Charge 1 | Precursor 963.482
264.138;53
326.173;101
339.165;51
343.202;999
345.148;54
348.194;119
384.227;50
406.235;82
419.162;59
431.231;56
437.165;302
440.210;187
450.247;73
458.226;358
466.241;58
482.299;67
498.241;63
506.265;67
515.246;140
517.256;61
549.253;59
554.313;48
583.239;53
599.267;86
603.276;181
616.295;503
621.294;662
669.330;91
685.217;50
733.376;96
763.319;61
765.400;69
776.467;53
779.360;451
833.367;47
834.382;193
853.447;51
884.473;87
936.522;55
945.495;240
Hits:
  ALYTGDPNL 99%
Chemical formula: C43H66N10O15
Monoisotopic mass: 962.4709 Da
Intensity explained: 67%
Bond coverage: 5 of 8
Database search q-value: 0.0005
From protein: SH3 domain and tetratricopeptide repeat-containing protein 1 (SH3TC1, Q8TE82)
Location: 1100-1108
Protein's organism: Homo sapiens
Observed mass: 962.475 Da
Order not fixed by the main ion series: A1-L2, P7-L9
Peak labels:
  343.20 y3
  621.29 b6
  616.30 y6
  779.36 y7
  458.23 y4
  437.17 int YTGD
  440.21 y4-H2O
  603.28 b6-H2O
  515.25 y5
  348.19 b3
  599.27 y6-NH3
  506.27 b5
  431.23 b4-H2O

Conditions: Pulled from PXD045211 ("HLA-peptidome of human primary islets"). Sample organism: Homo sapiens. No protease digestion was performed before the peptides were measured. Acquired on timsTOF SCP.